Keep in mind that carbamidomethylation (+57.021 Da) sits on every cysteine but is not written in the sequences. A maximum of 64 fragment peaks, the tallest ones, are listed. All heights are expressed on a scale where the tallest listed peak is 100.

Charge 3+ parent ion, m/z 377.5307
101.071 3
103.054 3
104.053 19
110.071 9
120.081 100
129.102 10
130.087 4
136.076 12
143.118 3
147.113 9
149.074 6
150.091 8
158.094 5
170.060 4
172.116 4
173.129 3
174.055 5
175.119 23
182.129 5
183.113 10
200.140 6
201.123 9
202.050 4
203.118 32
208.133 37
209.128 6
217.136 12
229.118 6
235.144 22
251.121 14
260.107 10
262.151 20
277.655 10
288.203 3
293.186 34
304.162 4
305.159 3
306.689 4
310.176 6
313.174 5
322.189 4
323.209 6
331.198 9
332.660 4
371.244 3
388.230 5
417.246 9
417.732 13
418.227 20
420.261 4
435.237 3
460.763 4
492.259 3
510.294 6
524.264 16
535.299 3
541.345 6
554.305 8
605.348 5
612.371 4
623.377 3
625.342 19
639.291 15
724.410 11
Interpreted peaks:
101.071  immonium Q
104.053  immonium M
110.071  immonium H
120.081  immonium F
158.094  y1-NH3
175.119  y1
209.128  y3 2+
251.121  a2
260.107  internal MQ
277.655  y4 2+
304.162  y2
313.174  y5 2+
322.189  internal AHL
417.246  y3
417.732  y7-H2O 2+
418.227  y7-NH3 2+
492.259  y8 2+
554.305  y4
625.342  y5
724.410  y6
Shortlist:
* FMQVAHLER 0.99
Calculated mass: 1129.5702 Da
Precursor mass error: +0.0 ppm
Matched intensity: 44%
Cleavages seen: 7 of 8
Protein match: ATP-dependent RNA helicase DHX15 (DHX15, O43143)
Residues: 698-706
Species: Homo sapiens
Precursor neutral mass: 1129.570 Da
Residues whose order the peaks leave open: M2-Q3

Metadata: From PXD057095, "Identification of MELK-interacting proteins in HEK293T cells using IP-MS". Species of origin: Homo sapiens. The study looks for actin-binding proteins that interact with the kinase MELK, which supports coronavirus infection by stabilising the actin cytoskeleton. HEK293T cells were transfected with FLAG-tagged MELK or an empty vector, and anti-FLAG co-immunoprecipitates were identified by mass spectrometry. The protease used was trypsin. Note that the data were acquired on Q Exactive HF with HCD fragmentation.